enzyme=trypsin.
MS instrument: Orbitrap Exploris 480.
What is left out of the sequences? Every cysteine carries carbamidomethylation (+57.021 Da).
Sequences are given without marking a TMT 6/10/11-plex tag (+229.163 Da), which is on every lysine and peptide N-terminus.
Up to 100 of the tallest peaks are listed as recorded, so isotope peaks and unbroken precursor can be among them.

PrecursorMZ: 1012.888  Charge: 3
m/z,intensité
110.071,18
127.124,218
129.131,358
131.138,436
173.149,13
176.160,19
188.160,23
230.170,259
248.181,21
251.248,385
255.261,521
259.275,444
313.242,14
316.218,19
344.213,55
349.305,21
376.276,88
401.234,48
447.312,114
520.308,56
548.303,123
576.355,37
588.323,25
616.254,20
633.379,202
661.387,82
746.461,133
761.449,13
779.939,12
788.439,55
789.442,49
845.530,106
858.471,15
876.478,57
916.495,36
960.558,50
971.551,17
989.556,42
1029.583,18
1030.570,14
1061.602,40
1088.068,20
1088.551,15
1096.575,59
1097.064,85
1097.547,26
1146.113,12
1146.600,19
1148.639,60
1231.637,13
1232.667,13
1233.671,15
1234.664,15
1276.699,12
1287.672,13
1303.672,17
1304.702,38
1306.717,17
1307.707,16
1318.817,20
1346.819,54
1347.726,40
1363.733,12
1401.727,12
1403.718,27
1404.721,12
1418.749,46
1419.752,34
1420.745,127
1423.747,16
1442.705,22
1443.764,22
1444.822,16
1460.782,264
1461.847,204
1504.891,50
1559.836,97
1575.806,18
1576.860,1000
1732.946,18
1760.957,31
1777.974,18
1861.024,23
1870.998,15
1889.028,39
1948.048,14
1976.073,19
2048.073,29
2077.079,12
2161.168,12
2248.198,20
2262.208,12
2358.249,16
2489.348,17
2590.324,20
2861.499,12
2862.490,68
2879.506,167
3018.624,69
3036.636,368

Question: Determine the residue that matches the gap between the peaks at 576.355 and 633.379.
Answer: The peaks are 57.024 apart, matching glycine (G) with residue mass 57.021.

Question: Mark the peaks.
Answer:
* 127.124 = reporter
* 129.131 = reporter
* 131.138 = reporter
* 230.170 = tag ion
* 316.218 = a1
* 344.213 = b1
* 376.276 = y1
* 401.234 = b2
* 447.312 = y2
* 520.308 = a3
* 548.303 = b3
* 576.355 = y3
* 588.323 = internal-KDD
* 616.254 = internal-PSQSTN(deam)
* 633.379 = y4
* 661.387 = b4
* 746.461 = y5
* 779.939 = b10-H2O(2+)
* 845.530 = y6
* 858.471 = b6-H2O
* 876.478 = b6
* 960.558 = y7
* 971.551 = b7-H2O
* 989.556 = b7
* 1061.602 = y8
* 1096.575 = b16(2+)
* 1148.639 = y9
* 1276.699 = y10
* 1318.817 = a8
* 1346.819 = b8
* 1363.733 = y11
* 1443.764 = y12-NH3
* 1444.822 = b9-NH3
* 1460.782 = y12
* 1461.847 = b9
* 1559.836 = b10-NH3
* 1575.806 = y13
* 1576.860 = b10
* 1760.957 = b12
* 1861.024 = a13
* 1870.998 = b13-H2O
* 1889.028 = b13
* 2048.073 = y15
* 2077.079 = b15
* 2161.168 = y16
* 2248.198 = y17
* 2358.249 = y18-H2O
* 2489.348 = y19
* 2590.324 = b20
* 3036.636 = precursor

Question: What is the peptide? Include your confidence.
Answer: NGFIQSLKDDPSQSTN(deam)VLGEAK - 0.99

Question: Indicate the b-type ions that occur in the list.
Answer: b1, b2, b3, b4, b6, b7, b8, b9, b10, b12, b13, b15, b16 and b20.

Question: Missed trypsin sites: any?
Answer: 1; cleavage was missed after K8.

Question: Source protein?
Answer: Immunoglobulin G-binding protein A (spa, P38507, Staphylococcus aureus), residues 123 to 144.